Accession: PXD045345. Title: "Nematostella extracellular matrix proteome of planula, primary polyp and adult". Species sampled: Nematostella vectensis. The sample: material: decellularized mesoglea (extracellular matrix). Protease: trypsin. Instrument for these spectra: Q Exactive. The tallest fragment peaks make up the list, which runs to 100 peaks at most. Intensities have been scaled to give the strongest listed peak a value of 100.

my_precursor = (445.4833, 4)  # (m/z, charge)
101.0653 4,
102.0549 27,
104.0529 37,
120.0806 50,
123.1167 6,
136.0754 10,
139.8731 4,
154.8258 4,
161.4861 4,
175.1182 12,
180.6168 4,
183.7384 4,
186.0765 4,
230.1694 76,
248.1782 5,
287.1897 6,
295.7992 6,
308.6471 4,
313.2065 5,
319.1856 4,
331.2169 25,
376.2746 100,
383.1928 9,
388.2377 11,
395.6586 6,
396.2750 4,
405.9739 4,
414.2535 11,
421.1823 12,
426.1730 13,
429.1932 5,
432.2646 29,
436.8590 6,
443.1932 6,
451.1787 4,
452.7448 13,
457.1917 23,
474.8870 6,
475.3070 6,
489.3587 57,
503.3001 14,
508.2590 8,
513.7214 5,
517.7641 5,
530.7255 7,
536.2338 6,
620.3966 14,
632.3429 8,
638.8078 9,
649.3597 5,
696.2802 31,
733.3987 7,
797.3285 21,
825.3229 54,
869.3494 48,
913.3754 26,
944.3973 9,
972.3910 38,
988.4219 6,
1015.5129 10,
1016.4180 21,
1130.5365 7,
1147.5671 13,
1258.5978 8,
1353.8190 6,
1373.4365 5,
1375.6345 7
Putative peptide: [TMT6plex]-TTAENEFVMLK[TMT6plex] and a calcium ion in place of two protons (+37.947 Da), position not fixed by the fragments (confidence 0.90)
Organism: Homo sapiens
Observed mass: 1777.904 Da
Fragment annotation: 376.27 -> y(1), 230.17 -> tag ion, 489.36 -> y(2), 120.08 -> imm. F, 104.05 -> imm. M, 432.26 -> b(2), 102.05 -> imm. E, 913.38 -> b(6), 331.22 -> b(1), 620.40 -> y(3), 503.30 -> b(3), 1147.57 -> y(7), 414.25 -> b(2)-H2O, 1015.51 -> y(6)-H2O, 638.81 -> y(8)²⁺, 632.34 -> b(4), 1258.60 -> y(8)-H2O, 508.26 -> y(6)-H2O²⁺, 1130.54 -> y(7)-NH3, 475.31 -> a(3)